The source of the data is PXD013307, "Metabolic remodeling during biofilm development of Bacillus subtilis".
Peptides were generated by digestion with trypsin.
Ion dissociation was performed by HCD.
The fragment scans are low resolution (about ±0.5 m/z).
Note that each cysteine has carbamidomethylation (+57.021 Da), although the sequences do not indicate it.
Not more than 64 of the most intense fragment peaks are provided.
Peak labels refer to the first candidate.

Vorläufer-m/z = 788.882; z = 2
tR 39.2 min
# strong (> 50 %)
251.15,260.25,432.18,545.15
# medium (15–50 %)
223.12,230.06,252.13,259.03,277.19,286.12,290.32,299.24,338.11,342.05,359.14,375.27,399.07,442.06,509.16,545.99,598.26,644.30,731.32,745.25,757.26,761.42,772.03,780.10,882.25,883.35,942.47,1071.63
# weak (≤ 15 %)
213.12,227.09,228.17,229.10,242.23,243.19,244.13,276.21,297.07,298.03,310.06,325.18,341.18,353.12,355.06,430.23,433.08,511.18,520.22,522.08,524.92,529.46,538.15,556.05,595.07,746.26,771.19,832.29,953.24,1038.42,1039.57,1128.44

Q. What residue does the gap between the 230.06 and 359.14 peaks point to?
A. The spacing comes out at 129.08. That corresponds to glutamate (E), residue mass 129.04.

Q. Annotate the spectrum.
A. b2-NH3 at 213.12 | b2 at 230.06 | y2-H2O at 242.23 | y2-NH3 at 243.19 | y2 at 260.25 | b3-H2O at 341.18 | b3-NH3 at 342.05 | b3 at 359.14 | y3 at 375.27 | y4 at 432.18 | y4 isotope at 433.08 | y5 at 545.15 | y6 at 644.30 | y7 at 757.26 | precursor-H2O²⁺ at 780.10 | y9 at 942.47 | y10 at 1071.63 | b10-NH3 at 1128.44

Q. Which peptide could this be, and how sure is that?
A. NDEM[Oxidation]EGQIVIGDLK
Reliability: very strong, 99%

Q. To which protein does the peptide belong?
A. Alkaline phosphatase synthesis transcriptional regulatory protein PhoP (phoP, P13792), residues 132 to 145.

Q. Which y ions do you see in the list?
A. y2, y3, y4, y5, y6, y7, y9 and y10.